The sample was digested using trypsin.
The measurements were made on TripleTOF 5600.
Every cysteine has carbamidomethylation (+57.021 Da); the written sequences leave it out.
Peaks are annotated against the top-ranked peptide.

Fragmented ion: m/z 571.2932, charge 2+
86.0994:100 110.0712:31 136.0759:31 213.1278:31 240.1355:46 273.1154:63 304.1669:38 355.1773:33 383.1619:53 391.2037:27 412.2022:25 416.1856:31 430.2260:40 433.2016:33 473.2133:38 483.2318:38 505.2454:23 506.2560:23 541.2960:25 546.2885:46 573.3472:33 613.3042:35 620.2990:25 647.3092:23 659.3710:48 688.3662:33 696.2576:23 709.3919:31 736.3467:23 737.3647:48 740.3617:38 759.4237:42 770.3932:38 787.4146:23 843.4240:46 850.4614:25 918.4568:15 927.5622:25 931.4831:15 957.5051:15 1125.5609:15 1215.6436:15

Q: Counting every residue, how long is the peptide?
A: Its length is 10 residues.

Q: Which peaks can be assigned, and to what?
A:
  304.1669 y2 +ER
  433.2016 y3 +E
  546.2885 y4 +L
  659.3710 y5 +L
  931.4831 y8 +SGQ
  709.3919 b7
  416.1856 y3-NH3
  770.3932 y6-NH3

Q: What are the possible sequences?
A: (-17.03)-QVSGQLLEER
How sure: 0.99

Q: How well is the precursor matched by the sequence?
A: Theory gives m/z 571.2960; the error is then -4.9 ppm.

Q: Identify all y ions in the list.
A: y2, y3, y4, y5 and y8.

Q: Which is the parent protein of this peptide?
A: Mitotic spindle assembly checkpoint protein MAD1 (MAD1L1, Q9Y6D9), residues 375 to 384.

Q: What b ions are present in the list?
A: b7.